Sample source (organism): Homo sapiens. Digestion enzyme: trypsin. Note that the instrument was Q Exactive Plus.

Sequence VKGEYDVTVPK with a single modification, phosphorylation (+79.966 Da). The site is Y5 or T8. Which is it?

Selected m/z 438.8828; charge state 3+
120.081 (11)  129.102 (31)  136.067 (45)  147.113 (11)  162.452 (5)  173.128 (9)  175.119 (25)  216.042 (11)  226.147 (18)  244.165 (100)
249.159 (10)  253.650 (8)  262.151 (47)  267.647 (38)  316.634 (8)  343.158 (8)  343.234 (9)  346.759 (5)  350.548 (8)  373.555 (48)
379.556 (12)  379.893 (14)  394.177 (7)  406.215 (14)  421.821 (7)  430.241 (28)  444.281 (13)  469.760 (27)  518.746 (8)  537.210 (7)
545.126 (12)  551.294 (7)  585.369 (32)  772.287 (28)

Y5, not T8, is consistent with y4 at 444.281 and b6 at 772.287. VKGEY[Phospho]DVTVPK, with Y5 as the site.

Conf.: 99%
Peak assignments: 244.165: y2, 129.102: y1-H2O, 772.287: b6, 444.281: y4, 545.126: internal GEY[Phospho]D, 147.113: y1, 216.042: imm. Y(ph), 343.234: y3